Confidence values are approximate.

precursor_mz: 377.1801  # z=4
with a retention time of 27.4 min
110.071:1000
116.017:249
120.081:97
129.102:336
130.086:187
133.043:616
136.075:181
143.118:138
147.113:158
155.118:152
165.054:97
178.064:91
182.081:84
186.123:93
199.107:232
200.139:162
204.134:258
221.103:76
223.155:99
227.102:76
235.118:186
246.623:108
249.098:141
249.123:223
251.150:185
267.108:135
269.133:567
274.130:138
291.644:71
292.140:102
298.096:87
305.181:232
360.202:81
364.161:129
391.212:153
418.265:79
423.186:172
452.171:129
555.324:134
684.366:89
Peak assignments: 110.071 imm. H | 129.102 y1-H2O | 130.086 y1-NH3 | 133.043 imm. C(cam) | 147.113 y1 | 186.123 y2-H2O | 204.134 y2 | 274.130 b3-H2O | 292.140 b3 | 305.181 y3 | 364.161 int(PEH) | 391.212 y7^2 | 418.265 y4 | 452.171 b4 | 555.324 y5 | 684.366 y6
Peptide candidates:
- GPHC(cam)LC(cam)PEHLTGK (confidence 0.99)
PTMs: carbamidomethylation on C4 and carbamidomethylation on C6; Calculated mass: 1504.6915 Da; Intensity explained: 51%; Protein match: Coagulation factor XII (F12, Q80YC5); Location: 116-128; Neutral mass: 1504.691 Da

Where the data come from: This sample is of Mus musculus origin. Sample details: strain: CD1; material: plasma; extract: heparin-bound fraction; health: normal pancreas. Proteins were digested with trypsin. Instrument: Q Exactive.